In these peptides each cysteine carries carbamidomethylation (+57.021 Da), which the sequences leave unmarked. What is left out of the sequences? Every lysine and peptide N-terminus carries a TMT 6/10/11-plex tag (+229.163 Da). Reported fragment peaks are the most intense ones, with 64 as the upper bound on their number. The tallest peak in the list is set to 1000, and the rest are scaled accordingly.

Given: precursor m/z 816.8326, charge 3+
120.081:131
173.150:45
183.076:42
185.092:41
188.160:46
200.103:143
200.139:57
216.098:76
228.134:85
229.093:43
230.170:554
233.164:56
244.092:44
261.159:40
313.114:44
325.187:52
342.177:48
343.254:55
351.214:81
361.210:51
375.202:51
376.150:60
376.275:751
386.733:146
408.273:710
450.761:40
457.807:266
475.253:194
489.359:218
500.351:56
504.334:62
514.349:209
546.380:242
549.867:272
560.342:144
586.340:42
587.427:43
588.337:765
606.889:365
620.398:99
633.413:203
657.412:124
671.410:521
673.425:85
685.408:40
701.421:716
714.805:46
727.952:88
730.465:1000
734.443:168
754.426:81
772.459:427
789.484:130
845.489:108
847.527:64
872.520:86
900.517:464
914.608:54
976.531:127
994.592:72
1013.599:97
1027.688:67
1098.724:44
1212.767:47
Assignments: no ion series assigned
Interpretation: none found
Measured neutral mass: 2447.476 Da

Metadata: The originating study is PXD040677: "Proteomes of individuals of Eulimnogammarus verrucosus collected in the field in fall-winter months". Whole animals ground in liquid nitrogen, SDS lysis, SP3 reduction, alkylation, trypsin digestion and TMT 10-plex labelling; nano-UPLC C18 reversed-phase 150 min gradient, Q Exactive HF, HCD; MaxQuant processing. Conditions of this sample: organism: Eulimnogammarus verrucosus; material: whole body; setting: lake littoral, field collected. The proteins had been digested by trypsin. The mass spectrometer used for acquisition was Q Exactive HF. Processing: isotope clusters collapsed and converted to charge 1; other peaks left as measured.